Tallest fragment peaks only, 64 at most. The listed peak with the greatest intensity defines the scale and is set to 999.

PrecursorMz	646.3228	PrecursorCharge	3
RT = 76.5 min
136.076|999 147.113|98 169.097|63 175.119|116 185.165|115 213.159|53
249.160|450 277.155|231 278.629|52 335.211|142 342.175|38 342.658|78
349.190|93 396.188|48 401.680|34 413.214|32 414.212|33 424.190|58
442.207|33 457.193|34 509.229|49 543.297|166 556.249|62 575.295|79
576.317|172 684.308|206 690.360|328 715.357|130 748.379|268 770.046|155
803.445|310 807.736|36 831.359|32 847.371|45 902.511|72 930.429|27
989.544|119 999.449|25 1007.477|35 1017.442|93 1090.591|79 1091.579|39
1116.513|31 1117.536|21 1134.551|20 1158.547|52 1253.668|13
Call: PASWNQYTSVLNGGLAMK
ID confidence: 99%
Mods: none
Formula: C86H133N23O26S
Explained intensity: 61%
Bonds covered: 12 of 17
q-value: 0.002
From protein: Sal-like protein 4 (Sall4, Q8BX22)
Location: 976-993
Taxon: Mus musculus
Measured neutral mass: 1935.947 Da
Ion assignments: imm(Y) 136.076, y7 690.360, y8 803.445, y14^2+ 748.379, b6 684.308, y6 576.317, y10 989.544, internal VL-CO 185.165, y1 147.113, b9-H2O 1017.442, y3 349.190, y11 1090.591, y9 902.511, b2 169.097, b5 556.249, internal VL 213.159, b7 847.371, internal LNGG 342.175, a4 414.212, b4 442.207, b10-H2O 1116.513

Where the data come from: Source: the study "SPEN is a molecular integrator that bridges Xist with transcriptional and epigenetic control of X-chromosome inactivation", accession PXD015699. The sample was sourced from Mus musculus. The sample: material: nuclear extract; extract: GFP-trap immunoprecipitate. The digest was prepared with trypsin. Setup: Q Exactive HF-X, HCD.